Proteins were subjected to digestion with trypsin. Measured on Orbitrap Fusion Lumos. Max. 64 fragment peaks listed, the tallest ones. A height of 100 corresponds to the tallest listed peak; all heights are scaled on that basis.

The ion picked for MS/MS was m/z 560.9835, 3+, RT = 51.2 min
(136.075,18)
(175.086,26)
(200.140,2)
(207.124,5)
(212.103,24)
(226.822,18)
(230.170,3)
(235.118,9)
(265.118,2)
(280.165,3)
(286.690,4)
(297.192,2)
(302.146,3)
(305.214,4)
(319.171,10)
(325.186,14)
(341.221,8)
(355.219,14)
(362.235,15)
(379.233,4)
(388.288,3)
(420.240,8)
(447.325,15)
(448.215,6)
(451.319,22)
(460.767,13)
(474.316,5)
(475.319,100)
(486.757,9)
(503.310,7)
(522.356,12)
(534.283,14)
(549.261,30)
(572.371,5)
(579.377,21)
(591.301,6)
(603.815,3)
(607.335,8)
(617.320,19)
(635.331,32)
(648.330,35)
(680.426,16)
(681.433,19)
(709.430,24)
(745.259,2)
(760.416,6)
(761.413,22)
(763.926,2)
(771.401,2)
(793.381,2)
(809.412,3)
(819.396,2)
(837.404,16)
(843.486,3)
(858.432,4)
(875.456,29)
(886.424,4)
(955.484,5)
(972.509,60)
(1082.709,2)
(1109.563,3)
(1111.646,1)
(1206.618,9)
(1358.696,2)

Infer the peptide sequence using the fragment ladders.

Precursor at m/z 560.9835 and 3+, hence neutral mass 1679.929 Da.

Reading the y ions from the C-terminus, with water plus a proton (19.018) as the start:
y(n) 319.171: +300.153 = a stretch of undetermined residues
y(n) 448.215: +129.044 = E
y(n) 549.261: +101.046 = T
y(n) 648.330: +99.069 = V
y(n) 761.413: +113.083 = L/I
y(n) 875.456: +114.043 = N
y(n) 972.509: +97.053 = P
y(n) 1109.563: +137.054 = H
y(n) 1206.618: +97.055 = P
Mass difference, last y ion to MH+: 474.32 = possibly A + V, or G + L/I, after taking off the terminal +304.21

b-ion ladder, read starting at the N-terminus, from a single proton (1.007):
b1 362.235: +361.228 = G with the terminal +304.21
b2 475.319: +113.084 = L/I
b3 572.371: +97.052 = P
b4 709.430: +137.059 = H

These singly charged ions give only part of the sequence: [TMTpro]-GLPHPNLVTE<300.153>. Each L may be isoleucine.

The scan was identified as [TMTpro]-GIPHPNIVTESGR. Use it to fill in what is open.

SGR weighs 300.155, for the gap of 300.153.
Peptide mass: 1679.928 Da (calculated).

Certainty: 0.99
Annotation:
207.124  int. PH-CO
212.103  int. PN
235.118  int. PH
302.146  y3-NH3
305.214  intact tag
319.171  y3
325.186  int. PNI
355.219  b4(2+)
362.235  b1
447.325  a2
448.215  y4
460.767  b6(2+)
475.319  b2
486.757  y9(2+)
549.261  y5
572.371  b3
603.815  y11(2+)
648.330  y6
681.433  a4
709.430  b4
761.413  y7
858.432  y8-NH3
875.456  y8
955.484  y9-NH3
972.509  y9
1109.563  y10
1206.618  y11